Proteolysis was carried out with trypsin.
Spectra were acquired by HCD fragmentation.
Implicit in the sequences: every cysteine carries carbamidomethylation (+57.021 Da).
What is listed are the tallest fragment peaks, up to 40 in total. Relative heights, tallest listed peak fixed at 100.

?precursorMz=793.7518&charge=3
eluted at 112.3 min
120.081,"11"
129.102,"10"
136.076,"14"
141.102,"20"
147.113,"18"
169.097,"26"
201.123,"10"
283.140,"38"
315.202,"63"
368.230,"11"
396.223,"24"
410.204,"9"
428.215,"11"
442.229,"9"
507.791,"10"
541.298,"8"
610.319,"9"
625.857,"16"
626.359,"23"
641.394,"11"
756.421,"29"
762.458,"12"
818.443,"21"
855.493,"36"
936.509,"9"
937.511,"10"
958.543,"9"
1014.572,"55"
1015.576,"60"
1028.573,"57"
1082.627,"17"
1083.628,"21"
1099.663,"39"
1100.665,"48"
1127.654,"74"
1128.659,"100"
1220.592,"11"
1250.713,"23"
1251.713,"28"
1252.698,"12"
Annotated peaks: 147.113: y1; 315.202: y3; 610.319: y6; 129.102: y1-H2O; 201.123: y2-NH3
Candidates, best first:
* EMVRSGARPGQVLSSGRHTGPAK at M+1, 20%
* TNQIEIHPLLPQDELIAFCK, 20%
The evidence is split between these peptides.